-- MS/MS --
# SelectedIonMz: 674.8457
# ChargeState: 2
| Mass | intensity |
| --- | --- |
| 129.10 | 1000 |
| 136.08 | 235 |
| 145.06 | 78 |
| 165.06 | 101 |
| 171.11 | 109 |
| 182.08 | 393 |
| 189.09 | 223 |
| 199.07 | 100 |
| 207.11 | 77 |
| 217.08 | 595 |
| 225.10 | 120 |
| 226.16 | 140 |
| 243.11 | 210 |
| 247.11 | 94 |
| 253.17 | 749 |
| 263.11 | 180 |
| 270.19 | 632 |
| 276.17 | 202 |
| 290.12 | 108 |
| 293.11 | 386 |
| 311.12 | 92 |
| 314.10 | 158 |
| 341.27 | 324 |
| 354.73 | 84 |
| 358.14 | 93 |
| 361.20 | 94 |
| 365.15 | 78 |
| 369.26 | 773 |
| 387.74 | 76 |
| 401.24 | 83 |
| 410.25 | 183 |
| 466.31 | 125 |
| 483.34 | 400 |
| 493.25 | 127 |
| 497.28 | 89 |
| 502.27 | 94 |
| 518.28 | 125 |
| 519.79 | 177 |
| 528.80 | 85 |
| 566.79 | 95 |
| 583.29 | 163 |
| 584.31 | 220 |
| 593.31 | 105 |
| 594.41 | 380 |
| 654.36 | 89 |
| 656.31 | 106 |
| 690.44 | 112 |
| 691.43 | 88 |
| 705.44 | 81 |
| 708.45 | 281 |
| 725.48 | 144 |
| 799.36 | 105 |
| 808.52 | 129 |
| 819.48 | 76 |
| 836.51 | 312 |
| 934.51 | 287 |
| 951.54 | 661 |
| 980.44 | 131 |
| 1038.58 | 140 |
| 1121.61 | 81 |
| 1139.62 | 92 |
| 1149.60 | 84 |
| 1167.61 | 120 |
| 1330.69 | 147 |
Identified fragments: y1 +Y 182.08; y2 +E 311.12; y8 980.44; b2 +IR 270.19; b3 +V 369.26; b4 +P 466.31; b5 +K 594.41; b6 +N 708.45; b6++ 354.73; b7 +Q 836.51; b8 +D 951.54; b9 +S 1038.58; b9++ 519.79; b10 +E 1167.61; b10++ 584.31; y2-H2O 293.11; b2-NH3 253.17; b6-H2O 690.44; b6-NH3 691.43; b7-NH3 819.48; b7-NH3++ 410.25; b8-NH3 934.51; b10-H2O 1149.60; a3 341.27; a7 808.52; a10 1139.62; int. SE-CO 189.09; int. SE-H2O 199.07; int. SE 217.08; int. PK 226.16; int. NQ 243.11; int. NQD 358.14; int. PKNQD 583.29; imm Y 136.08
Top hit: IRVPKNQDSEY - almost certain, 99%
Molecular formula: C58H93N17O20
Order not fixed by the main ion series: I1-R2

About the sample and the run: Organism of origin: Caenorhabditis elegans. The sample: strain: syp-4::ha(ie29); gfp::cosa-1(meIs8); genotype: HA-tagged SYP-4, GFP-tagged COSA-1; material: meiotic nuclei from germline; time: young adult (48 hours after L1); medium: peptone-enriched nematode growth medium with E. coli OP50; treatment: bait: anti-HA antibody (SYP-4::HA); extract: anti-HA immunoprecipitation, in-gel digestion. Proteolysis: chymotrypsin.